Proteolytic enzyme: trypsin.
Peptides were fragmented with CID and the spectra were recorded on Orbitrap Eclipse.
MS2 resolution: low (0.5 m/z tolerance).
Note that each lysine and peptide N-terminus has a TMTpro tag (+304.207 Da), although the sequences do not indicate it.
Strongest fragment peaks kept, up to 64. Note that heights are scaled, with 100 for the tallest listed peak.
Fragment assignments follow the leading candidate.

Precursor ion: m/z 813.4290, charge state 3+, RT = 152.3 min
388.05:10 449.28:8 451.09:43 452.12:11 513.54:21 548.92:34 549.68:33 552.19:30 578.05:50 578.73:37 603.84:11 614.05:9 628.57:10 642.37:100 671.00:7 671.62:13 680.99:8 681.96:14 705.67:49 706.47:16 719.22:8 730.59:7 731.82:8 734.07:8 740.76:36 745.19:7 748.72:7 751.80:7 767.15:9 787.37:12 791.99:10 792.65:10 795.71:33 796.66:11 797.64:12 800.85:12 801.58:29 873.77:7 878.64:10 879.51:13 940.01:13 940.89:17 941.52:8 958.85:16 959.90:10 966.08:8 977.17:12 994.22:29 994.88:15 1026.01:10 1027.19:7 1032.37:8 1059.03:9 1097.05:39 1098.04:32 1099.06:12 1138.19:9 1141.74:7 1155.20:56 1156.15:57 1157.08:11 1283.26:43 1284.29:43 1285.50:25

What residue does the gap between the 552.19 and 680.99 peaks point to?
Subtraction gives 128.80, which matches the residue mass of glutamate (E) (129.04).

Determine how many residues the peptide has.
Peptide length = 16 residues.

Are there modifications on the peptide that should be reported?
No.

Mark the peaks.
451.09: y(1) +K
552.19: y(2) +T
680.99: y(3) +E
1155.20: y(7)
578.05: y(7)(2+)
671.62: y(8)(2+) +W
734.07: b(5)
548.92: b(8)(2+) +YEA
1283.26: b(9) +W
642.37: b(9)(2+)
740.76: b(11)(2+) +PV
994.22: b(15)(2+)
879.51: b(13)(2+) or y(12)-18(2+)
452.12: y(1)+i
1284.29: b(9)+i

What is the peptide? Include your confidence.
SGTIAYEAWPVYDETK (0.99)

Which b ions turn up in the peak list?
b5, b8, b9, b11 and b15.

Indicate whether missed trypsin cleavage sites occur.
No, none.